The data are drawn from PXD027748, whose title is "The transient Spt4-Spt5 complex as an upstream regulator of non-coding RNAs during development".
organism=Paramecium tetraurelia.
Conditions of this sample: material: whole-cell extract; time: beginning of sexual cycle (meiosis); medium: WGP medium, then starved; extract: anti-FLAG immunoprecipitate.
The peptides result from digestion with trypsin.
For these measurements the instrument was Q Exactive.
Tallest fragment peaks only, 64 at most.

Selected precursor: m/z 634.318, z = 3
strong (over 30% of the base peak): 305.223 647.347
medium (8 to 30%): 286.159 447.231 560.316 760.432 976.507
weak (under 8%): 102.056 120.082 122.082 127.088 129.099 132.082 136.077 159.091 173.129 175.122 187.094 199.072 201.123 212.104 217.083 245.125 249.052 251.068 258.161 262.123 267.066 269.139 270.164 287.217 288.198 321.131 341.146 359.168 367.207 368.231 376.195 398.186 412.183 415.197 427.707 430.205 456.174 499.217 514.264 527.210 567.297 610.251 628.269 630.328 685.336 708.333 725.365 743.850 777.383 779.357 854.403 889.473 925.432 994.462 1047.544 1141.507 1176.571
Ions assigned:
102.056 → imm E
159.091 → imm W
173.129 → int. IS-CO
175.122 → y1
199.072 → int. SE-H2O
201.123 → int. IS
212.104 → int. PN
217.083 → int. SE
245.125 → y2-NH3
258.161 → a2
286.159 → b2
341.146 → int. PNE
359.168 → y3-NH3
376.195 → y3
412.183 → int. PNEA
415.197 → int. WLD
430.205 → y4-NH3
447.231 → y4
456.174 → int. DPNE
499.217 → int. PNEAS
514.264 → b4
560.316 → y5
630.328 → y6-NH3
647.347 → y6
685.336 → y13-H2O^2
708.333 → b6-NH3
725.365 → b6
760.432 → y7
854.403 → b7
889.473 → y8
925.432 → b8
976.507 → y9
994.462 → b9-H2O
1047.544 → y10
1141.507 → b10
1176.571 → y11
Peptide: VWLDPNEASEISLANSR
How sure: 0.99
Modifications: none
Molecular formula: C82H129N23O29
Theoretical neutral mass: 1899.9327 Da
Matched intensity: 52%
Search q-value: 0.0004
Order not fixed by the main ion series: V1-W2, L3-D4, P5-N6, N15-S16